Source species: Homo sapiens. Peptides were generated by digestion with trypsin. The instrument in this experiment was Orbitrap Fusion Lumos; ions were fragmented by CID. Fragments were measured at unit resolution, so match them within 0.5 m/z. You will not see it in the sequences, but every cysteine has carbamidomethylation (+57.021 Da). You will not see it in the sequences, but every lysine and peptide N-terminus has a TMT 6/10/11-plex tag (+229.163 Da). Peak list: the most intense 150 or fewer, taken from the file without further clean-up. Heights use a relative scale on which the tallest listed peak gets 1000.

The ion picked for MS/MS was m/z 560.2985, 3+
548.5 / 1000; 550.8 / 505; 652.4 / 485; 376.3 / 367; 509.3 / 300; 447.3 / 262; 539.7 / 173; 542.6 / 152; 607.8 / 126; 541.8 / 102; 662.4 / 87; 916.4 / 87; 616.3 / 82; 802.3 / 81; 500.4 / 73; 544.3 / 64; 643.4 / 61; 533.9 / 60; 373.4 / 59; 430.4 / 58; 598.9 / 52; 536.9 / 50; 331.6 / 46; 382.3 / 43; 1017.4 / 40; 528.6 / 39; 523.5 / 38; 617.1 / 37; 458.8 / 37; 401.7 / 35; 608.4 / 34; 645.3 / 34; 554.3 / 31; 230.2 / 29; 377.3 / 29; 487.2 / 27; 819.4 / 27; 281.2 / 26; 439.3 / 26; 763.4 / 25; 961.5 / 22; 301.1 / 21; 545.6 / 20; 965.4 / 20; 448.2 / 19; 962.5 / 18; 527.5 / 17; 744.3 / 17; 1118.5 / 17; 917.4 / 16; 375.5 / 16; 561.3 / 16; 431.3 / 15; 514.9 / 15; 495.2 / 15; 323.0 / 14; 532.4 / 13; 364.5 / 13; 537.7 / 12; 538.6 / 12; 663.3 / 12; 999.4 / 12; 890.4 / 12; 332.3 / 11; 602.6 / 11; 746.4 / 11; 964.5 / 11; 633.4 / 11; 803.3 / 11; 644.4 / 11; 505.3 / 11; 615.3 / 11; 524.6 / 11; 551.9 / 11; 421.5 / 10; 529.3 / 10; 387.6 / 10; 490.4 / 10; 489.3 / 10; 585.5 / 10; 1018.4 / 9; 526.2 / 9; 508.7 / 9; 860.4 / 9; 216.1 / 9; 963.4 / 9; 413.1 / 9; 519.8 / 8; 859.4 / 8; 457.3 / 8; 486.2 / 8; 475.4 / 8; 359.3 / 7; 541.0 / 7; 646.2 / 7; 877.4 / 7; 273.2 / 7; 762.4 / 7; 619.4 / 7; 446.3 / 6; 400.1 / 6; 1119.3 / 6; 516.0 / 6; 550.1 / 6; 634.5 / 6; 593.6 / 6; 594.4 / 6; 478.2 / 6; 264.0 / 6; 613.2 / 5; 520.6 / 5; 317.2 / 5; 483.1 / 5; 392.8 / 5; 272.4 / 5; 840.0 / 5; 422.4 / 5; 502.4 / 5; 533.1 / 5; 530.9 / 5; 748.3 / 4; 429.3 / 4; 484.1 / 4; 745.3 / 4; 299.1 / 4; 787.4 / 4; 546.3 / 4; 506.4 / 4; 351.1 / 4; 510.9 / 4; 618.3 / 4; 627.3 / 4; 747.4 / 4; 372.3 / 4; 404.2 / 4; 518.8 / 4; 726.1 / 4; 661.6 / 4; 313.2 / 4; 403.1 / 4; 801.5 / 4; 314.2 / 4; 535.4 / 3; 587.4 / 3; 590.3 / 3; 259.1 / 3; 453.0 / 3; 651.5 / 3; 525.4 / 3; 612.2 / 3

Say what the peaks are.
y1 376.3, y2 447.3, y3 2+ 281.2, y4 662.4, y4 2+ 331.6, y5 763.4, y5 2+ 382.3, y6 2+ 439.3, b2 487.2, b3 616.3, b4 802.3, b5 916.4, b5 2+ 458.8, b6 1017.4, b6 2+ 509.3, b9 2+ 652.4, y3-NH3 544.3, y4-NH3 645.3, b6-H2O 2+ 500.4, b7-H2O 2+ 550.8, b8-H2O 2+ 607.8, b9-H2O 2+ 643.4, precursor-H2O 3+ 554.3, y1 iso1 377.3, y2 iso1 448.2, y4-NH3 iso1 646.2, y4 iso1 663.3, b4 iso1 803.3, b5 iso1 917.4, b6 iso1 1018.4

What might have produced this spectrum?
EQEWNTTNAK 99%

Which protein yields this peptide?
RAB7A-interacting MON1-CCZ1 complex subunit 1 (RIMOC1, A6NDU8), residues 274 to 283.

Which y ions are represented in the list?
y1, y2, y3, y4, y5 and y6.